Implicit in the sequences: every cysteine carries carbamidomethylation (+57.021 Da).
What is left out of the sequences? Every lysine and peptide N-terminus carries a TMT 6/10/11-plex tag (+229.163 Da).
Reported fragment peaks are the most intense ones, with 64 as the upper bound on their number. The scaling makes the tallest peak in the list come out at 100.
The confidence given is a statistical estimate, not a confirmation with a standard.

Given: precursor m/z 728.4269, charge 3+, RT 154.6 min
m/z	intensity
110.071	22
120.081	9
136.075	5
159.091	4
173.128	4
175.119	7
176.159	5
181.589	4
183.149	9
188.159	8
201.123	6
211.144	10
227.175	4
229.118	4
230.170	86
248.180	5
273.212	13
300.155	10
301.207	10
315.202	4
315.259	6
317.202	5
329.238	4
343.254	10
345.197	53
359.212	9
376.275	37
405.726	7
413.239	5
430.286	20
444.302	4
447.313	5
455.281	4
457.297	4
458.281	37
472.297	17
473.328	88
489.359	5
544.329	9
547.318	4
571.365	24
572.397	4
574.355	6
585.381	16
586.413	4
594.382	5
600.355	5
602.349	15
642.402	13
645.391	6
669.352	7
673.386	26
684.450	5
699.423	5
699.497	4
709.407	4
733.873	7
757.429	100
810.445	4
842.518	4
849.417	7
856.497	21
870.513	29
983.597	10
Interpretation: APGFAHLPLIVEDFAK
Confidence in the match: very high
Chemical formula: C99[13C]8H165N21[15N]2O25
Calculated mass: 2182.2556 Da
Error: +1.5 ppm
Intensity explained: 31%
Backbone bonds with an ion: 9 of 15
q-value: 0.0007
Fragment ions: H immonium (110.07) | F immonium (120.08) | cleaved tag (230.17) | a1 (273.21) | b1 (301.21) | y1 (376.28) | b6^2 (405.73) | y2-NH3 (430.29) | y2 (447.31) | b3 (455.28) | a4 (574.36) | y3 (594.38) | b4 (602.35) | a5 (645.39) | b5 (673.39) | y4 (709.41) | b6 (810.45)
Apparently also in the isolation window: DILADLIPK [z=2] - b2 (458.28) | y2 (473.33) | b3 (571.37) | y3 (586.41) | b4 (642.40) | y4 (699.50) | b5 (757.43) | b6 (870.51) | b7 (983.60)

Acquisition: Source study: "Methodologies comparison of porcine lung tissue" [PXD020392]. Material from Sus scrofa domesticus was analysed. Sample details: material: lung tissue; tmt mix: control and hydrogen sulfide inhalation lung samples; fraction: fraction 4. Enzymatic digestion was performed using trypsin. Tandem mass spectra were obtained on Orbitrap Fusion Lumos by means of HCD fragmentation.